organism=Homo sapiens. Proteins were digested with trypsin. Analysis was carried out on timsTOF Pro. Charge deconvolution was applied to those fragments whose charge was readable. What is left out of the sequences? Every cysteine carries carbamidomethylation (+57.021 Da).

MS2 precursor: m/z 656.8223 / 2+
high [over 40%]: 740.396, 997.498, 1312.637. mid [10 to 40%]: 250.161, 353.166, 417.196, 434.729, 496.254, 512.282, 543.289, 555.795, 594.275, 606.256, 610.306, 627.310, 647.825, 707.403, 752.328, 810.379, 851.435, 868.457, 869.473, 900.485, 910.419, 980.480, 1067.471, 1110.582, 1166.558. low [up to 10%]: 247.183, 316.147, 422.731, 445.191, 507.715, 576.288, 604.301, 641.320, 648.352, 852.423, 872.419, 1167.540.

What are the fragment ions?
[(512.282, "y4"), (627.310, "y5 +D"), (740.396, "y6 +L"), (868.457, "y7 +Q"), (434.729, "y7++"), (997.498, "y8 +E"), (1110.582, "y9 +L"), (555.795, "y9++"), (316.147, "b3 +SDL"), (445.191, "b4 +E"), (1067.471, "b9"), (851.435, "y7-NH3"), (980.480, "y8-NH3"), (604.301, "y10-H2O++"), (417.196, "a4"), (647.825, "prec-H2O++"), (1312.637, "prec")]

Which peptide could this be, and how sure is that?
SDLEQLDHEVK
Match confidence: 99%

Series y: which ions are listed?
y4, y5, y6, y7, y8 and y9.

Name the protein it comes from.
Microtubule-actin cross-linking factor 1, isoforms 1/2/3/4/5 (MACF1, Q9UPN3), residues 4736 to 4746.

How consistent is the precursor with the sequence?
We calculate m/z 656.8226, so the error is -0.5 ppm.

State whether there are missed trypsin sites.
None.